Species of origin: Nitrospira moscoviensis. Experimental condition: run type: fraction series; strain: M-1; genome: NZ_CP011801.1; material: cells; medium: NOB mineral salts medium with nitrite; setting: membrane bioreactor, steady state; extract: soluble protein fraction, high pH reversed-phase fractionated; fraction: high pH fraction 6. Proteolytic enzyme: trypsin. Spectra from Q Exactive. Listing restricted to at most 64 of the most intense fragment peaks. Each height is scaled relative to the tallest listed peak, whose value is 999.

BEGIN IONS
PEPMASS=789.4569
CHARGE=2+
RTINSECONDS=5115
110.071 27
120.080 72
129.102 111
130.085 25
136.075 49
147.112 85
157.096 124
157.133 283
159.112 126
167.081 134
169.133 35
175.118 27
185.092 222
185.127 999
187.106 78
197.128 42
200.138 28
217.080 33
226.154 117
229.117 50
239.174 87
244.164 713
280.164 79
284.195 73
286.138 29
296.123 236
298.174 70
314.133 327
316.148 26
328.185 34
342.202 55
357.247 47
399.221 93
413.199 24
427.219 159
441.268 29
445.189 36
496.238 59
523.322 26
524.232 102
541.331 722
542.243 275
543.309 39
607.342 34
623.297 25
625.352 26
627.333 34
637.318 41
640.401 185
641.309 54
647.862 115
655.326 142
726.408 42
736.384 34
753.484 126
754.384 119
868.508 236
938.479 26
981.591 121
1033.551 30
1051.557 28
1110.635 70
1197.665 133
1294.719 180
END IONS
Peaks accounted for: 129.10 y1-H2O | 130.09 y1-NH3 | 147.11 y1 | 157.10 int PS-CO | 157.13 a2 | 167.08 int PS-H2O | 169.13 int VP-CO | 185.09 int PS | 185.13 b2 | 197.13 int VP | 217.08 int SE | 226.15 y2-H2O | 229.12 int ID | 244.16 y2 | 280.16 int PSL-H2O | 284.20 b3 | 296.12 int PSE-H2O | 298.17 int PSL | 314.13 int PSE | 328.19 int DIV | 342.20 int IDI | 357.25 y3 | 413.20 int VPSE | 427.22 int PSEI | 441.27 int IDIV | 445.19 int SEID | 523.32 y5-H2O | 541.33 y5 | 542.24 int PSEID | 640.40 y6 | 647.86 y12++ | 655.33 int PSEIDI | 753.48 y7 | 868.51 y8 | 981.59 y9 | 1110.64 y10 | 1197.67 y11 | 1294.72 y12
Ranked matches: {"IAVPSEIDIVPSLPK": "high"}
Mods: none
Calculated mass: 1576.9076 Da
Protein: Acetate--CoA ligase (acsA, A0A0K2GF43)
Position in protein: 587-601
Order taken from the database: I1-A2, P11-S12